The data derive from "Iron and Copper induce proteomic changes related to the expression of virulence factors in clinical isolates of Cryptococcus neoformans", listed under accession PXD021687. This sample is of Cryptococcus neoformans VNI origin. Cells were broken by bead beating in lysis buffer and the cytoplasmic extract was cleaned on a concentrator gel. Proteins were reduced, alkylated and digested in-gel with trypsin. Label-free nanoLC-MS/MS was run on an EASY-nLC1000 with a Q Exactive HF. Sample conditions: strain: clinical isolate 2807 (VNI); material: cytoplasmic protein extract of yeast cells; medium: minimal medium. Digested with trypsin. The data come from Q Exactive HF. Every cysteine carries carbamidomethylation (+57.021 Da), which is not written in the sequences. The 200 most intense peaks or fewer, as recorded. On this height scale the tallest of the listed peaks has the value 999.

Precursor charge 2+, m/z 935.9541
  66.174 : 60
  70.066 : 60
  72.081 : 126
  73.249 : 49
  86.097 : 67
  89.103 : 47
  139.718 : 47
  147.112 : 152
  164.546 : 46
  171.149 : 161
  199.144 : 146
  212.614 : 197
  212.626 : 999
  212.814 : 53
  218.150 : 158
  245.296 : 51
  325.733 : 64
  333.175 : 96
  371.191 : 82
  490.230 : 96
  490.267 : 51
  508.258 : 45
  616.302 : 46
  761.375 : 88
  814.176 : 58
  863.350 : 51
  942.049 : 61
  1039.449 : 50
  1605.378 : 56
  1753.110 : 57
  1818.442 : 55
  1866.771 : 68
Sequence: VVGDFAQFM[Oxidation]VSNNLDAK
Reliability: fairly high
Elemental formula: C82H127N21O27S
Theoretical neutral mass: 1869.8931 Da
Precursor error: +0.3 ppm
Explained intensity: 31%
Cleavages seen: 6 of 16
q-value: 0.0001
Protein: Pyruvate carboxylase (CNAG_05907, J9VP17)
Taxon: Cryptococcus neoformans
Peak labels: y1 +K = 147.11 | y2 +A = 218.15 | y3 +D = 333.18 | y7 = 761.38 | b2 +VV = 199.14 | b4 +GD = 371.19 | a2 = 171.15 | immonium V = 72.08 | immonium L/I = 86.10